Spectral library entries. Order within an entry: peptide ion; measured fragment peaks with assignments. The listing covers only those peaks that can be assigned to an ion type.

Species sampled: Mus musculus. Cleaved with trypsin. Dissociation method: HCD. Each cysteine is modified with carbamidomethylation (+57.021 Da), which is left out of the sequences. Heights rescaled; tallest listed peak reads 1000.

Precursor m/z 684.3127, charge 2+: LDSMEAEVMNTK
mz:129.1016 int:462 = y1-H2O; mz:229.1175 int:797 = b2; mz:316.1487 int:606 = b3; mz:362.2050 int:662 = y3; mz:493.2461 int:794 = y4; mz:592.3157 int:865 = y5; mz:792.3828 int:879 = y7; mz:921.4453 int:1000 = y8
Match probability: 0.99

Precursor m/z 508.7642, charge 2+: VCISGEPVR
mz:175.1197 int:283 = y1; mz:260.1072 int:326 = b2; mz:371.2422 int:244 = y3; mz:557.3069 int:245 = y5; mz:644.3373 int:985 = y6; mz:757.4254 int:1000 = y7
Match probability: 0.99

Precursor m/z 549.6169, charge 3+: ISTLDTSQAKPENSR
mz:173.1280 int:204 = a2; mz:559.2894 int:246 = y10(2+); mz:602.2928 int:1000 = y5; mz:616.7925 int:220 = y11(2+); mz:730.3862 int:255 = y6; mz:767.3876 int:423 = y14(2+); mz:801.4288 int:274 = y7; mz:1016.5148 int:326 = y9
Match probability: 0.99